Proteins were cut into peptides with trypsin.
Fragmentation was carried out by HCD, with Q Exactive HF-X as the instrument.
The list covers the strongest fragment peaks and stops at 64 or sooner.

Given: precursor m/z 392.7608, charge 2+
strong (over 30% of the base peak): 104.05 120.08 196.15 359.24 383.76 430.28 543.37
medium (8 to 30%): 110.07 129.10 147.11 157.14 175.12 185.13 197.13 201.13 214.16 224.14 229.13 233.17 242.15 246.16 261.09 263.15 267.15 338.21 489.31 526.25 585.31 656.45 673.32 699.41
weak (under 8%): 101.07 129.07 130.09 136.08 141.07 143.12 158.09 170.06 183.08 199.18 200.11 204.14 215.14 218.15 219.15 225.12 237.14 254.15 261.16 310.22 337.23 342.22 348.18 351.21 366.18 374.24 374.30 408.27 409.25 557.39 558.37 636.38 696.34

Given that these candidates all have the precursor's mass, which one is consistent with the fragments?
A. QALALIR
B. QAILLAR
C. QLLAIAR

C = QLLAIAR.

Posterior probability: 99%
Ions assigned: 543.37 -> y5, 430.28 -> y4, 383.76 -> parent-H2O^2, 359.24 -> y3, 175.12 -> y1, 214.16 -> a2, 224.14 -> b2-H2O, 246.16 -> y2, 338.21 -> b3-NH3, 185.13 -> LA internal, 157.14 -> LA-CO internal, 656.45 -> y6, 242.15 -> b2, 229.13 -> y2-NH3, 158.09 -> y1-NH3, 337.23 -> b3-H2O, 101.07 -> a1, 409.25 -> b4-NH3, 408.27 -> b4-H2O, 225.12 -> b2-NH3, 342.22 -> y3-NH3